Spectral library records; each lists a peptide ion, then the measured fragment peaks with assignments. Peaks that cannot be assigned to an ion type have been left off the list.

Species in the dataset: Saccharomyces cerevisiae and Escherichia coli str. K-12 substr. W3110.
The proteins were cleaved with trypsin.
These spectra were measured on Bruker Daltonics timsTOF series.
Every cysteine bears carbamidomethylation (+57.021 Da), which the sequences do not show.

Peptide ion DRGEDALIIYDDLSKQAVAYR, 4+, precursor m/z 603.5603
409.22 [26] = y3
507.21 [14] = IYDD internal
508.29 [7] = y4
518.30 [5] = y9^2+
573.22 [51] = b5
575.81 [5] = y10^2+
579.32 [29] = y5
633.32 [22] = y11^2+
644.26 [41] = b6
690.36 [6] = y6-NH3
707.38 [41] = y6
746.37 [6] = b20^3+
757.34 [79] = b7
835.48 [36] = y7
870.43 [56] = b8
904.49 [12] = y8-H2O
922.52 [24] = y8
1150.62 [15] = y10
1265.63 [23] = y11
1428.71 [100] = y12
1523.78 [9] = y13-H2O
1541.79 [45] = y13
Est. probability: 99%

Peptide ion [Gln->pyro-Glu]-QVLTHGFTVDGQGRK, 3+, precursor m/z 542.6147
236.14 [8] = y4-NH3^2+
264.65 [8] = y5-NH3^2+
360.24 [9] = y3
380.21 [8] = y7^2+
434.22 [9] = b8^2+
528.28 [30] = y5-NH3
532.26 [8] = b10-H2O^2+
544.28 [8] = b5-H2O
545.31 [55] = y5
562.30 [11] = b5
601.31 [12] = y11^2+
619.32 [20] = b6
642.34 [15] = y6-H2O
643.30 [10] = y6-NH3
651.83 [5] = y12^2+
660.34 [100] = y6
759.40 [25] = y7
766.39 [20] = b7
849.42 [54] = b8-H2O
867.43 [26] = b8
966.50 [5] = b9
Est. probability: 99%